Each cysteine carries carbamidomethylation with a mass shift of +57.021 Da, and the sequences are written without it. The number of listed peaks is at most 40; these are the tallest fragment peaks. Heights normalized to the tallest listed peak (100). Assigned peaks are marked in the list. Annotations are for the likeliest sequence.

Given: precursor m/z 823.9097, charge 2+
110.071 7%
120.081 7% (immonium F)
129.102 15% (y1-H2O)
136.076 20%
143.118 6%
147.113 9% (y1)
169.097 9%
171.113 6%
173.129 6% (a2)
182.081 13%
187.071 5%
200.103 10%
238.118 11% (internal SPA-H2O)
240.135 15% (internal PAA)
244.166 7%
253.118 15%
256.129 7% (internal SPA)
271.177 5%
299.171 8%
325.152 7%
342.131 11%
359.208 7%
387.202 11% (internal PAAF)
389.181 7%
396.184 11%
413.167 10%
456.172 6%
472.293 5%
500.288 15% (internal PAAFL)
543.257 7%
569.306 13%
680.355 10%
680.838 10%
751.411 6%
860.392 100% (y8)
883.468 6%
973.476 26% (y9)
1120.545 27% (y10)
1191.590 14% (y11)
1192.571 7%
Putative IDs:
1. LSSPAAFLPACNSPSK [0.90]
Mods: only the fixed ones | Elemental formula: C72H115N19O23S | Mass error: -5.2 ppm

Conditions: Sample species: Homo sapiens. Conditions of this sample: extract: multidrug inhibitor bead kinase enrichment; method: 2 m monolithic silica-C18 column, Q Exactive. Proteins were digested with trypsin. How were the ions fragmented? By HCD.